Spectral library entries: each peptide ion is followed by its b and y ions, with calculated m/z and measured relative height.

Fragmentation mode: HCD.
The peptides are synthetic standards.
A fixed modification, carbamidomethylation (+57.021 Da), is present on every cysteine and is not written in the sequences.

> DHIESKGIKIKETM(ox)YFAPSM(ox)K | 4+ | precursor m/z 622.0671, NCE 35
147.113, 22 y1
239.620, 7 y4(2+)
253.093, 100 b2
275.139, 2 y5(2+)
294.148, 10 y2
348.673, 1 y6(2+)
366.177, 24 b3
381.180, 8 y3
384.188, 3 b7(2+)
440.730, 1 b8(2+)
478.233, 42 y4
493.944, 3 b13(3+)
495.220, 11 b4
504.777, 2 b9(2+)
542.956, 4 b14(3+)
549.270, 25 y5
561.319, 6 b10(2+)
582.252, 3 b5
597.310, 6 b15(3+)
646.333, 2 b16(3+)
664.350, 4 y17(3+)
670.012, 3 b17(3+)
689.888, 2 b12(2+)
696.339, 12 y6
707.364, 3 y18(3+)
710.347, 4 b6
740.412, 3 b13(2+)
745.058, 4 y19(3+)
767.368, 4 b7
803.404, 2 y13(2+)
813.930, 2 b14(2+)
859.402, 5 y7
880.452, 2 b8
895.461, 2 b15(2+)
1004.514, 2 b17(2+)

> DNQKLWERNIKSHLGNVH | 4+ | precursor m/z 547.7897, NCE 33
156.077, 100 y1
226.122, 2 y6(3+)
230.077, 15 b2
255.145, 4 y2
270.150, 3 y5(2+)
300.161, 2 b5(2+)
338.680, 8 y6(2+)
358.136, 3 b3
382.196, 4 y7(2+)
425.574, 2 y11(3+)
426.210, 16 y4
468.588, 2 y12(3+)
504.935, 1 b12(3+)
530.615, 10 y13(3+)
539.294, 24 y5
550.622, 7 b13(3+)
568.309, 18 y14(3+)
588.316, 4 b14(3+)
592.794, 1 b9(2+)
599.315, 2 b5
607.324, 2 b15(3+)
611.008, 15 y15(3+)
645.338, 6 b16(3+)
649.336, 2 b10(2+)
653.694, 6 y16(3+)
676.353, 3 y6
678.361, 5 b17(3+)
702.379, 2 y12(2+)
763.385, 3 y7
795.418, 2 y13(2+)
851.960, 2 y14(2+)

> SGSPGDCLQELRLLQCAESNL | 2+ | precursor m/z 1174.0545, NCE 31
232.093, 11 b3
246.145, 34 y2
333.177, 28 y3
462.219, 16 y4
501.194, 23 b6
533.257, 10 y5
661.225, 21 b7
693.287, 32 y6
763.885, 16 b14(2+)
774.309, 19 b8
821.346, 26 y7
827.914, 37 b15(2+)
902.367, 10 b9
934.430, 22 y8
943.448, 18 b17(2+)
1031.410, 22 b10
1047.514, 9 y9
1058.512, 64 y18(2+)
1144.494, 16 b11
1203.615, 86 y10
1300.595, 64 b12
1316.699, 56 y11
1413.679, 36 b13
1445.742, 58 y12
1526.763, 98 b14
1573.800, 50 y13
1654.822, 100 b15
1814.852, 22 b16
1846.915, 20 y15
1885.890, 20 b17

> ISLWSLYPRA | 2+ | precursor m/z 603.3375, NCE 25
201.123, 16 b2
246.156, 2 y2
314.207, 8 b3
343.209, 25 y3
446.737, 9 y7(2+)
500.287, 11 b4
503.279, 7 y8(2+)
506.272, 37 y4
546.795, 1 y9(2+)
587.319, 4 b5
619.356, 27 y5
700.403, 3 b6
706.388, 100 y6
863.466, 2 b7
892.468, 70 y7
1005.552, 19 y8
1092.584, 20 y9

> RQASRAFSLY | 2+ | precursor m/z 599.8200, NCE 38
182.081, 100 y1
285.167, 12 b2
295.165, 37 y2
300.172, 49 b5(2+)
335.691, 15 b6(2+)
356.204, 9 b3
409.225, 16 b7(2+)
422.222, 6 y7(2+)
443.236, 23 b4
452.741, 63 b8(2+)
509.283, 41 b9(2+)
756.404, 8 y6
817.443, 8 b7
843.436, 21 y7
904.475, 3 b8
914.473, 53 y8
1042.532, 60 y9

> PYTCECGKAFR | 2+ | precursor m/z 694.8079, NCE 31
175.119, 14 y1
261.123, 39 b2
322.187, 8 y2
362.171, 17 b3
393.224, 17 y3
514.226, 14 y8(2+)
521.319, 4 y4
522.202, 2 b4
564.750, 60 y9(2+)
578.341, 15 y5
646.282, 46 y10(2+)
738.372, 34 y6
867.414, 34 y7
1027.445, 51 y8
1128.492, 100 y9
1291.556, 25 y10

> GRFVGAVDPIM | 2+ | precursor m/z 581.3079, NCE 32
150.058, 17 y1
263.142, 6 y2
360.195, 10 y3
361.198, 4 b3
401.714, 5 b8(2+)
450.240, 8 b9(2+)
552.797, 5 y10(2+)
588.325, 19 b6
687.394, 19 b7
802.421, 100 b8
899.473, 12 b9
1012.557, 10 b10